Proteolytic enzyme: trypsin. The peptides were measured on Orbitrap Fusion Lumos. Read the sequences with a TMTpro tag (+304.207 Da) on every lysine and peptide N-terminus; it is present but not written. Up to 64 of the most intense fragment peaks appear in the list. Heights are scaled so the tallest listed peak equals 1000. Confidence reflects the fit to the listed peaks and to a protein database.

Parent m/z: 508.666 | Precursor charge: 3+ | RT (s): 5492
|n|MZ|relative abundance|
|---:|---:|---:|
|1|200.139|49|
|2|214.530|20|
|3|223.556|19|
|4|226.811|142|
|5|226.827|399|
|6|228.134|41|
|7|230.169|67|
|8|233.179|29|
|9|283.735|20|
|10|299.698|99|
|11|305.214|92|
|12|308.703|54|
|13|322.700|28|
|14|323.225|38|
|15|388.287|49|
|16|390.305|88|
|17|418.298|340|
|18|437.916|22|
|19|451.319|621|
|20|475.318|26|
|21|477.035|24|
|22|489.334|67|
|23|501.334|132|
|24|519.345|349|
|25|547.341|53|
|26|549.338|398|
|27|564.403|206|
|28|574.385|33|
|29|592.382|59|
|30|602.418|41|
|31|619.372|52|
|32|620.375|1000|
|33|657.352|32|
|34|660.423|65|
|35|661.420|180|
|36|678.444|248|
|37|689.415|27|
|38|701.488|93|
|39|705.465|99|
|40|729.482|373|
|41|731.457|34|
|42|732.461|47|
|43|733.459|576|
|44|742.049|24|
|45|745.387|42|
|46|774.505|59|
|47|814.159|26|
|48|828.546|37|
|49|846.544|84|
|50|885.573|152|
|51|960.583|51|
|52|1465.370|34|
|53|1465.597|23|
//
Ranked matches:
1. LMALLNLK, 99%
Mods: only the fixed ones; Monoisotopic mass: 1522.9766 Da; Intensity explained: 60%; Cleavages seen: 7 of 7; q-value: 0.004; Measured neutral mass: 1522.976 Da; Order not fixed by the main ion series: none
Assigned peaks: 620.375: b3, 451.319: y1, 733.459: b4, 549.338: b2, 418.298: b1, 678.444: y3, 564.403: y2, 661.420: y3-NH3, 705.465: a4, 305.214: tag ion, 390.305: a1, 846.544: b5, 592.382: a3, 774.505: y4-NH3, 960.583: b6, 200.139: LN-CO internal, 228.134: LN internal